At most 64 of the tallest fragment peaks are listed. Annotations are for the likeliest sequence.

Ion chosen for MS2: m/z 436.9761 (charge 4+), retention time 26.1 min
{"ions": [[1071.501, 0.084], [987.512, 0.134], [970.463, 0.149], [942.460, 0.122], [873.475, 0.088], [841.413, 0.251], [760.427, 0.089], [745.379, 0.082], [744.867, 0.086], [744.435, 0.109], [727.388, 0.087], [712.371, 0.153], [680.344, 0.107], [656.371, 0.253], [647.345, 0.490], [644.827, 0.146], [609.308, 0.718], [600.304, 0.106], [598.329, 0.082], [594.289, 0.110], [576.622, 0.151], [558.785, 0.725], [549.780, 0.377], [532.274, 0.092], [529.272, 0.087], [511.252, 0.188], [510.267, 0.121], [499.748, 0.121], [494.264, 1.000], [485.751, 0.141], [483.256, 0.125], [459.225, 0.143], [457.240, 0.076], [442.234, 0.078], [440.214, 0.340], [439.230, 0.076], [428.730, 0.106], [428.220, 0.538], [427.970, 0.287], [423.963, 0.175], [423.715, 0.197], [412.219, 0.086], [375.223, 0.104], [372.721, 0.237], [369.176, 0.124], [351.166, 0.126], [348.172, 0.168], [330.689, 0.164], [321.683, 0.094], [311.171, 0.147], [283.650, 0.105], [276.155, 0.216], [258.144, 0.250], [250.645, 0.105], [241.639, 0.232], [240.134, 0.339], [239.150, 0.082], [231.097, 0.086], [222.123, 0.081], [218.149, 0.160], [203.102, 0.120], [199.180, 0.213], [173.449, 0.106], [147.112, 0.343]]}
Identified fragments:
ion	m/z
y1+	147.112
int TE-CO	203.102
int TE	231.097
b2-H2O+	239.150
b2-NH3+	240.134
y2-H2O+	258.144
y2+	276.155
b3-NH3+	369.176
y6++	372.721
y3+	375.223
y7-NH3++	428.730
b4-H2O+	439.230
b4-NH3+	440.214
b4+	457.240
y8-NH3++	485.751
y8++	494.264
b5-H2O+	510.267
b5-NH3+	511.252
y9-H2O++	549.780
y9++	558.785
y10-H2O++	600.304
y10++	609.308
y11++	644.827
y12++	680.344
y6+	744.435
y13++	744.867
y7+	873.475
y8+	987.512
Proposed peptide: QKEAATENENRVVEK
Confidence: almost certain
Alternative assignments: none close
Chemical formula: C71H121N23O28; Intensity explained: 53%; Bond coverage: 11 of 14; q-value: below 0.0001; Protein's organism: [Clostridium] asparagiforme; Stretches of unproven order: Q1-K2, N10-V12

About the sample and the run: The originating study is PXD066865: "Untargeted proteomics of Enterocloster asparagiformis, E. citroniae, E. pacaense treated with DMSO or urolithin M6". Study of urolithin metabolism by gut Enterocloster species. Cultures of E. asparagiformis, E. citroniae and E. pacaense were treated with urolithin M6 or DMSO vehicle, and untargeted proteomics was used to find proteins induced by the urolithin, leading to a 10-hydroxy urolithin dehydroxylase operon (uxd). The sample: material: cell lysate; treatment: vehicle (DMSO); time: 4 h. The peptides come from proteins digested with trypsin. Data were collected on Orbitrap Fusion.